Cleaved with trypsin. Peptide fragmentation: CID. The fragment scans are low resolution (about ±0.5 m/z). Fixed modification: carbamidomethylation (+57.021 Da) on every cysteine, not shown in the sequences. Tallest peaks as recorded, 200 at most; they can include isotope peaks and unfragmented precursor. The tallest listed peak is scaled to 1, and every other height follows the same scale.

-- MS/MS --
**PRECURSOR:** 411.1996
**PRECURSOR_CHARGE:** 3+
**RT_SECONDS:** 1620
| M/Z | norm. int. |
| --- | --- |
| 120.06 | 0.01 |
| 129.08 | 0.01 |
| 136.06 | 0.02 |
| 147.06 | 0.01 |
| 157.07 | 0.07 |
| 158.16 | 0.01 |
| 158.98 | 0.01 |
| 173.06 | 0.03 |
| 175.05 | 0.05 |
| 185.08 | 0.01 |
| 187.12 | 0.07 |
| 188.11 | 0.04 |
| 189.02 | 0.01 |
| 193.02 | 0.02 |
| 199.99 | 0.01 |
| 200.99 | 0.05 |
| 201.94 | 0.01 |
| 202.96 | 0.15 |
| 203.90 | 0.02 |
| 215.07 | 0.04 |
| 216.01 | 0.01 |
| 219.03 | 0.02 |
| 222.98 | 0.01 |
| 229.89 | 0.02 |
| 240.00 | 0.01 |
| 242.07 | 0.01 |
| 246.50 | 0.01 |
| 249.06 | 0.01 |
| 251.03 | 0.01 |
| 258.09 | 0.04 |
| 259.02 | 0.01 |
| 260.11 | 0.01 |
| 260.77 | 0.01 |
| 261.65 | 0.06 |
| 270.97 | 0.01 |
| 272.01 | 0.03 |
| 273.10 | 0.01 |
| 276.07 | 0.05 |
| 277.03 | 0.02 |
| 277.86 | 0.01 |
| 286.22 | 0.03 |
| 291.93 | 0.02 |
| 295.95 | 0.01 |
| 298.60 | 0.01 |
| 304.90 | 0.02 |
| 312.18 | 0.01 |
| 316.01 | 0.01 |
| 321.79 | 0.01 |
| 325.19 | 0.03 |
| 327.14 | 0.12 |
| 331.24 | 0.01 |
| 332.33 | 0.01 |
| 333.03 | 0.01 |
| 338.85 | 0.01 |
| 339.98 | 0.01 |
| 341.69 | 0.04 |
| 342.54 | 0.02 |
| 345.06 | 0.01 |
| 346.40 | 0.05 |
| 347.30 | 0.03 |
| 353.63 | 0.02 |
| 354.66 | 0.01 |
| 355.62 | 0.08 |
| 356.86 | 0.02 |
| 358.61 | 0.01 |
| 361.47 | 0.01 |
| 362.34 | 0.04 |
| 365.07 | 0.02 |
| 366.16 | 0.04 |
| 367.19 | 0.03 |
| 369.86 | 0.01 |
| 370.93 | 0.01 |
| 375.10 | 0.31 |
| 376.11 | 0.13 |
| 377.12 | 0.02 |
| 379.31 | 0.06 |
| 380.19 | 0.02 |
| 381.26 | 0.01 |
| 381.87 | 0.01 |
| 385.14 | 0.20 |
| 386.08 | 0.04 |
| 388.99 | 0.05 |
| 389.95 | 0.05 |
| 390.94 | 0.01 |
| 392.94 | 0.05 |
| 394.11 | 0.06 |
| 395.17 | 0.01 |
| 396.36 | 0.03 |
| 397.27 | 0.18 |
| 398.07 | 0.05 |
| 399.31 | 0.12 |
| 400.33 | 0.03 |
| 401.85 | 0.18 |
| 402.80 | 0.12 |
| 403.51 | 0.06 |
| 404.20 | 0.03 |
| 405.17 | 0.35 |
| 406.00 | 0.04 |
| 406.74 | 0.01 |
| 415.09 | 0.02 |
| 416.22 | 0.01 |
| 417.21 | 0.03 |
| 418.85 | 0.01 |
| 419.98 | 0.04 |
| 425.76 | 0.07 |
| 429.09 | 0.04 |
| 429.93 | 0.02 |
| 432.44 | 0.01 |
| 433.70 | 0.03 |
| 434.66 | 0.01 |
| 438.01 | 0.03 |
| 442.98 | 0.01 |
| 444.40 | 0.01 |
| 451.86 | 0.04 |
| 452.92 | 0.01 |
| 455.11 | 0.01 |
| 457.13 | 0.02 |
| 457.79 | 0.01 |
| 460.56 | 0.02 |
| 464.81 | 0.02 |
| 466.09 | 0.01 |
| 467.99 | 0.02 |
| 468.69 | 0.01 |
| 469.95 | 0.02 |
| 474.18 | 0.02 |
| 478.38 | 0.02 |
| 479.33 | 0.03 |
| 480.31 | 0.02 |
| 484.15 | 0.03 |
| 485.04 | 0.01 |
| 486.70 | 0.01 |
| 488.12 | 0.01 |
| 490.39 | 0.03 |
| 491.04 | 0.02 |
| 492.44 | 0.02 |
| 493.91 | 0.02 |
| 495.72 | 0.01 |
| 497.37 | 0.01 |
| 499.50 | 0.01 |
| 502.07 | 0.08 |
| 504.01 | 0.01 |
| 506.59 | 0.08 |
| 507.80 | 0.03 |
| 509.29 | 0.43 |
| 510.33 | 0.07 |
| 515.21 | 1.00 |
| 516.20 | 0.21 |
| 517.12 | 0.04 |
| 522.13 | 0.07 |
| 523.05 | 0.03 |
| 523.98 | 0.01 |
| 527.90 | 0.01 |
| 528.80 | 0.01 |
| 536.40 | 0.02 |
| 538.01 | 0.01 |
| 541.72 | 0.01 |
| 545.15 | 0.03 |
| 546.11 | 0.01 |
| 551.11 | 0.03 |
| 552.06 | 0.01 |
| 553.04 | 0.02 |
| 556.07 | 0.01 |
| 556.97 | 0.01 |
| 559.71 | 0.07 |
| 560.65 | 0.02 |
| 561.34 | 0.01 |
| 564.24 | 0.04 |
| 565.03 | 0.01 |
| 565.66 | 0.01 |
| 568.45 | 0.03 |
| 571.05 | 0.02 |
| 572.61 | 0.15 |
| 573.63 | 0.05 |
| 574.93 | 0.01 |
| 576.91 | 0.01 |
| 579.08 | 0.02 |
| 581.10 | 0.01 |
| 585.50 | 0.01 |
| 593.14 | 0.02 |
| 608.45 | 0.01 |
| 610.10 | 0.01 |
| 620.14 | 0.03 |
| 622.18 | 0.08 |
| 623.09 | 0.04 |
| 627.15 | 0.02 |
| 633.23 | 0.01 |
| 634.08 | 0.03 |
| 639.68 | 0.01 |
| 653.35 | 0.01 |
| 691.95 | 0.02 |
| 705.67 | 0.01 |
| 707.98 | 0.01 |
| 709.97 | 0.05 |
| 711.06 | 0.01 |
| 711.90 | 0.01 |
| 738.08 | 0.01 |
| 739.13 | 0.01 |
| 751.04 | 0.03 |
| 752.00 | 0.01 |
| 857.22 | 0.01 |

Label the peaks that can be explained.
y2 +EK at 276.07; y3 +V at 375.10; y4 +F at 522.13; y8++ at 515.21; y9++ +D at 572.61; b2 +SD at 202.96; b3 +Y at 366.16; b6++ +KDT at 355.62; precursor-H2O+++ at 405.17; immonium Y at 136.06

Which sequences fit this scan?
SDYKDTFVEK
Estimated confidence: 0.99
Next best: none

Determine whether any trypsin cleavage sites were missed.
1 missed, following K4.

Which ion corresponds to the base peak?
The ion y8++ accounts for m/z 515.21: the last 8 residues (YKDTFVEK), charge 2+.

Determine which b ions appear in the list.
b2, b3 and b6.